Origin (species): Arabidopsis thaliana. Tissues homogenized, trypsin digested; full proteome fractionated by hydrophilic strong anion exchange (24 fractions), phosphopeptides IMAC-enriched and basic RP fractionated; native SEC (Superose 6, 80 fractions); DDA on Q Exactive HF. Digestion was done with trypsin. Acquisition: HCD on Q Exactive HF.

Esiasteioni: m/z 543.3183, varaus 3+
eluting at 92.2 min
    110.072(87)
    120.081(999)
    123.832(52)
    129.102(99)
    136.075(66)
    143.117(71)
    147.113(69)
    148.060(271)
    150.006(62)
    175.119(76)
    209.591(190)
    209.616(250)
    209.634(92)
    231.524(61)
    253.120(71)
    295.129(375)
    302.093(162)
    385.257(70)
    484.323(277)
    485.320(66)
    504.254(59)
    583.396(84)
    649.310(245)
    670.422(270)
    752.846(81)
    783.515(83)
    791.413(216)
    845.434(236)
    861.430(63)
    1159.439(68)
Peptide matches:
#1 YRPTMPVLSVVIPR	50%
#2 YRPTMPVISVVIPR	50%
Peak assignments (best match):
  175.12 y1
  385.26 y3
  484.32 y4
  583.40 y5
  670.42 y6
  783.52 y7
  649.31 b5
  845.43 b7
  136.08 immonium Y